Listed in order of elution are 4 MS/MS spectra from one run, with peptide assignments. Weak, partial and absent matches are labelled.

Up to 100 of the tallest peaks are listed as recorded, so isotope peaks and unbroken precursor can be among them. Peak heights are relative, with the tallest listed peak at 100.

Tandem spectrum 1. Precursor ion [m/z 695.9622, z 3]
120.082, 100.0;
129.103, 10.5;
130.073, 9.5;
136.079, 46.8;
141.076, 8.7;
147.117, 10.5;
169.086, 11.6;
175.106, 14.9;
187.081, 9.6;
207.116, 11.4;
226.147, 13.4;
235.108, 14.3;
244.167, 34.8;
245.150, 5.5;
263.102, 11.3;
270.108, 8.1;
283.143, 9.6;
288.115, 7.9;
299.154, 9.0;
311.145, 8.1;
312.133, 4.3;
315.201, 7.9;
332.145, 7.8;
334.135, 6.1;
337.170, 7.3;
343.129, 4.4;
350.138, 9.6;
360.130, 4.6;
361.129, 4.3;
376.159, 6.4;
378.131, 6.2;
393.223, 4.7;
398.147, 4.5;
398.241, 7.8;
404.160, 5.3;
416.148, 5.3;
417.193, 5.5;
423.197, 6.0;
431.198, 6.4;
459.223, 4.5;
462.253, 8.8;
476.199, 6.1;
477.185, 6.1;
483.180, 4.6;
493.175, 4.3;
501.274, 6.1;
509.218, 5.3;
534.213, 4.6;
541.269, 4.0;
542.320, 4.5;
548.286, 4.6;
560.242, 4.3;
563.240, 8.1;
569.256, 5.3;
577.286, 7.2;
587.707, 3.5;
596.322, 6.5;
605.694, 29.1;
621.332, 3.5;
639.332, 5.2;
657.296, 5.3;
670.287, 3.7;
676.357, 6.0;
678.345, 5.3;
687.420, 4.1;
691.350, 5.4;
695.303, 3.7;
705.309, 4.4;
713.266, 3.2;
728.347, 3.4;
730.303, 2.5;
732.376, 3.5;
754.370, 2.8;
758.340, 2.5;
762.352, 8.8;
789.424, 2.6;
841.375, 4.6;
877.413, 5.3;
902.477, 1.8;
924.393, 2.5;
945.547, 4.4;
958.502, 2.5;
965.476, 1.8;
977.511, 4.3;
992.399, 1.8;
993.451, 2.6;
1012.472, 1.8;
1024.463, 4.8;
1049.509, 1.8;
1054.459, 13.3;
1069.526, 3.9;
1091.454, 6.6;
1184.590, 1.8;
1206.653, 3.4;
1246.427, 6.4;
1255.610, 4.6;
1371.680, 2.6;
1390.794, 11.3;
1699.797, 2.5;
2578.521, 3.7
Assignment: YATGEYFDDFDANDFAPK - fairly high, 90%
Explained intensity: 34%; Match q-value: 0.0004; Organism: Corynebacterium glutamicum
Fragment ions: 120.082: immonium F; 136.079: immonium Y; 244.167: y2; 235.108: b2; 207.116: a2; 129.103: y1-H2O; 350.138: GEY internal; 315.201: y3; 337.170: y6-H2O++; 378.131: FDD internal; 691.350: y6; 877.413: y8; 1024.463: y9

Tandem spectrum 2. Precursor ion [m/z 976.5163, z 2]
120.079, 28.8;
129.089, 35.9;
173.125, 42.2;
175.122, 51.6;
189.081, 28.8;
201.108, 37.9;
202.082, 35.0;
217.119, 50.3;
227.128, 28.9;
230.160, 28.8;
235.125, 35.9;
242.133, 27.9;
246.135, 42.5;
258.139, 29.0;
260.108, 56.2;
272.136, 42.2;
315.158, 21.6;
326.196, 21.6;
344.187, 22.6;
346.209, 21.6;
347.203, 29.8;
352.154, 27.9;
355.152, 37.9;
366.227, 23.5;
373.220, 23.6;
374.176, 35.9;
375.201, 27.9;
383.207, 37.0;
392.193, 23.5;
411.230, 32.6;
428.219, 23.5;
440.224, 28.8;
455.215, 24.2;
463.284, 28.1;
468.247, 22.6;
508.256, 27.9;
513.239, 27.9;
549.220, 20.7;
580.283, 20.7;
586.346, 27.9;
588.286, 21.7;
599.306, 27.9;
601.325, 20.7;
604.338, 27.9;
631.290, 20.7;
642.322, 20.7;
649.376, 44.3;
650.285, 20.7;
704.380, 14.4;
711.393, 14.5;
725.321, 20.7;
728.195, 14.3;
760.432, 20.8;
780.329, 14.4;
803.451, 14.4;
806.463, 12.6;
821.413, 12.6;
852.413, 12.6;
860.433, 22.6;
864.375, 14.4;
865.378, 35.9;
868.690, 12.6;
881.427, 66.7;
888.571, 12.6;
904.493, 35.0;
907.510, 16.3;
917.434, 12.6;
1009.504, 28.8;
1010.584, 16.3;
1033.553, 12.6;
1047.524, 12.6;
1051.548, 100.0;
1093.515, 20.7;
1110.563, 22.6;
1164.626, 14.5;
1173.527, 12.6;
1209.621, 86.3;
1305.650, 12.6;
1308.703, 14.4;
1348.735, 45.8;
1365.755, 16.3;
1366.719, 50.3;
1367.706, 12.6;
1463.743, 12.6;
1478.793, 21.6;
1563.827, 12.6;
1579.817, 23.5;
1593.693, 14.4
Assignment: MGALTIGVVTKPFEFEGR - high, 99%
Explained intensity: 22%; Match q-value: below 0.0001; Organism: Corynebacterium glutamicum
Fragment ions: 1209.621: y10; 881.427: y7; 260.108: b3; 175.122: y1; 649.376: b13-H2O++; 120.079: immonium F; 1009.504: y8; 508.256: y4; 1579.817: y14; 1110.563: y9; 1478.793: y13; 650.285: PFEFE internal; 1093.515: y9-NH3; 864.375: y7-NH3; 1308.703: y11

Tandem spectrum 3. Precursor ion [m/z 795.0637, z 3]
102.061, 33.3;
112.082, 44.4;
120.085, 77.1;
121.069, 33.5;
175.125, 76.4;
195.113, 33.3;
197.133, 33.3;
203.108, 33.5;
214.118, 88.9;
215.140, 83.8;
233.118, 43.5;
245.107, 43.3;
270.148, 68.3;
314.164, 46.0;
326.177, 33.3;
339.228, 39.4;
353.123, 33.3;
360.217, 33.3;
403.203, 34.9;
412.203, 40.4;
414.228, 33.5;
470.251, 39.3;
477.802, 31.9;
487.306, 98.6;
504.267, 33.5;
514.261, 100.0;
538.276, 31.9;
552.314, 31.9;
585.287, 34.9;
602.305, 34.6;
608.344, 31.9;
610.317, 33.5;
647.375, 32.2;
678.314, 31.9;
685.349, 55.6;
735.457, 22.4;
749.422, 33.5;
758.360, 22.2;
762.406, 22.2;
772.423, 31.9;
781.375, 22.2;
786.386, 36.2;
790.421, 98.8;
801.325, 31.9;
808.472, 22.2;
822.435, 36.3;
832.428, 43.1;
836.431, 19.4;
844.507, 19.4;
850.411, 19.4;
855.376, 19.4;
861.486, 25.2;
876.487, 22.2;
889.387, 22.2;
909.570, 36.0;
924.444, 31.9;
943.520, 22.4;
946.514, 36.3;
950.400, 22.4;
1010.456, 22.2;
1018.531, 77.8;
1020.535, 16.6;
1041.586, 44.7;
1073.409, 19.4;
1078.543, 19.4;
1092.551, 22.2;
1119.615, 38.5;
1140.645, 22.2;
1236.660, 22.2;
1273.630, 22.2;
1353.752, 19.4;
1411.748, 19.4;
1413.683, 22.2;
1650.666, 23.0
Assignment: ERLDYLLDEGSFIETDQLAR - fairly high, 90%
Explained intensity: 21%; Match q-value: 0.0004; Organism: Corynebacterium glutamicum
Fragment ions: 514.261: b4; 790.421: b6; 487.306: y4; 1018.531: b8; 120.085: immonium F; 832.428: y7; 610.317: y11-NH3++; 538.276: y9-NH3++; 1273.630: b11-H2O

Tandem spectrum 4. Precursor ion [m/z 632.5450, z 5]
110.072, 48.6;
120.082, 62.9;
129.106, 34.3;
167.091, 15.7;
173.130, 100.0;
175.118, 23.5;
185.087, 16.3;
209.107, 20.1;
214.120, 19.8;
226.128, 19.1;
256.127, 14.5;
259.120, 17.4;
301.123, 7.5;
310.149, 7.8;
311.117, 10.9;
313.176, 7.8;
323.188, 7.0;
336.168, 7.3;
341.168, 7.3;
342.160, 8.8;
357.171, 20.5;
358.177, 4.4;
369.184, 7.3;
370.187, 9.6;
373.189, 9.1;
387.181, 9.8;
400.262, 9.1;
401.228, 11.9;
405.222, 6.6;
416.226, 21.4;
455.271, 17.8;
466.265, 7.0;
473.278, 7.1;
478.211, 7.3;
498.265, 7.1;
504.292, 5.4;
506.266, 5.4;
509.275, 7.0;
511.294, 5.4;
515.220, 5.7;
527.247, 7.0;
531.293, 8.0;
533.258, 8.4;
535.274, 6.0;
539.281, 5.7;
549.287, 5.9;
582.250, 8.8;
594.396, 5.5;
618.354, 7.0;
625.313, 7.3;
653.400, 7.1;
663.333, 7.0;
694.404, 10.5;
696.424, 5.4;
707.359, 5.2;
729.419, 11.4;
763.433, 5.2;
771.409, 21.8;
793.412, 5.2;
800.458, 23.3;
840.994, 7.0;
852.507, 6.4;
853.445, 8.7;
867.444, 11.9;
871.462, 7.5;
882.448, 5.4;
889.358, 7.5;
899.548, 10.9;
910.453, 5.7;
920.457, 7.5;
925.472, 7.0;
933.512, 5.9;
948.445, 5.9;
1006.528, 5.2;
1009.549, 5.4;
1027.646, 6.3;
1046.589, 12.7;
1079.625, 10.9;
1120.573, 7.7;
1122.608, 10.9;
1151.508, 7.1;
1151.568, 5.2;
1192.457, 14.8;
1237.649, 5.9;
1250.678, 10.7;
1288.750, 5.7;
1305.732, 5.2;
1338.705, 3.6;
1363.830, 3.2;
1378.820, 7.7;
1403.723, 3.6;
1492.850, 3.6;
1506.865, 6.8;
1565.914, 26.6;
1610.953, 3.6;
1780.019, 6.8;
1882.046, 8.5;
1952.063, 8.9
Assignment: SLGSDNAINVVHATVDGLKQLVRPEEVAAR - low, 60%
Fragment ions: 173.130: a2; 110.072: immonium H; 1565.914: y14; 175.118: y1; 771.409: y7; 1122.608: y10-NH3; 1250.678: y11-NH3; 1952.063: y18; 310.149: HAT internal; 1780.019: y16; 882.448: b18++; 1009.549: y9-NH3

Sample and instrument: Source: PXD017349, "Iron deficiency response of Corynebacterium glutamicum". The analysed material came from Corynebacterium glutamicum ATCC 13032. The study examines how the soil bacterium Corynebacterium glutamicum adjusts its proteome to iron limitation during growth in glucose minimal medium. Wild-type cells were grown with regular (36 µM) or low (1 µM) iron in biological triplicates, with technical replicates, and harvested in late exponential phase. They were analysed by shotgun nanoLC-MS/MS and SWATH-MS quantification. Experimental condition: strain: ATCC 13032; genotype: wild type; material: cells; medium: glucose minimal medium; time: late exponential phase; treatment: regular iron; dose: 36 µM iron. enzyme=trypsin. Tandem mass spectra were obtained on TripleTOF 6600.